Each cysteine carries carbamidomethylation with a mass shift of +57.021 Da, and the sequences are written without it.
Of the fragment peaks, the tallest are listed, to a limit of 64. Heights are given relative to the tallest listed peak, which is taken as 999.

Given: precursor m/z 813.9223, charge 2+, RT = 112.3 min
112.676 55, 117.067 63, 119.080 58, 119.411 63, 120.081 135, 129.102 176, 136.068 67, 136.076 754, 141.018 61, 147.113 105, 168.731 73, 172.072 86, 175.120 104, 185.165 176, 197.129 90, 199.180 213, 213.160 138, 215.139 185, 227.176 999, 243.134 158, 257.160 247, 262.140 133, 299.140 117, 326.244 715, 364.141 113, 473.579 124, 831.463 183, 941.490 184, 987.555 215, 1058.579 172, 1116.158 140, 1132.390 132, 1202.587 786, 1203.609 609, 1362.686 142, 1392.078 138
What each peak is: 136.076 immonium Y; 175.120 y1; 215.139 a2; 243.134 b2; 831.463 y7; 987.555 y9; 1058.579 y10
Peptide call: ELYYAGVSEIVVER (0.90)
Mods: none; Elemental formula: C74H115N17O24; Monoisotopic mass: 1625.8301 Da; Precursor error: -0.0 ppm; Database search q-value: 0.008; Source protein: Small ribosomal subunit protein uS3 (rpsC, A0A3N5DD48); Position in protein: 46-59

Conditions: Recorded for this sample: organism: Helicobacter pylori. Digestion of the proteins employed trypsin.